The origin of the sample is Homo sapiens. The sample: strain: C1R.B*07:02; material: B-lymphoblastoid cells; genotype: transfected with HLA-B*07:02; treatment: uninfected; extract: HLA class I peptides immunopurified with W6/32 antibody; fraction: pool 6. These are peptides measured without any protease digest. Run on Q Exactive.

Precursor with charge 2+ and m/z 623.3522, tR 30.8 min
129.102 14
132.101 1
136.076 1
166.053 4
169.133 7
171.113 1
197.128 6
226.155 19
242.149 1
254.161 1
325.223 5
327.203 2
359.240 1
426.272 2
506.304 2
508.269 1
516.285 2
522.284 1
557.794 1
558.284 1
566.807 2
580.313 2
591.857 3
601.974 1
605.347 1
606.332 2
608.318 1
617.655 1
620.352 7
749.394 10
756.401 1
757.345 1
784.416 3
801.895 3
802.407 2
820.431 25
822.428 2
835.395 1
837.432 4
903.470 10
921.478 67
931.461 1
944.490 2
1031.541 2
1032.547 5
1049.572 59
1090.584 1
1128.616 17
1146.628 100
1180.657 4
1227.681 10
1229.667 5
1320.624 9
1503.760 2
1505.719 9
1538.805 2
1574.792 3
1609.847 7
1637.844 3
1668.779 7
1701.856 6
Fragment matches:
1146.628,y10
921.478,y8
1049.572,y9
820.431,y7
226.155,internal PK
1128.616,y10-H2O
903.470,y8-H2O
749.394,y6
620.352,y5
169.133,a2
197.128,b2
1032.547,y9-NH3
325.223,b3
426.272,b4
327.203,internal PKT
506.304,y4
516.285,y9-H2O++
132.101,y1
522.284,b9++
359.240,y3
Candidate sequences:
  VPKTAENFRAL | 99%
Molecular formula: C56H92N16O16
Precursor mass error: +1.7 ppm
Cleavages seen: 10 of 10
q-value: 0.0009
Neutral mass: 1244.690 Da
Residues the ladder does not order: none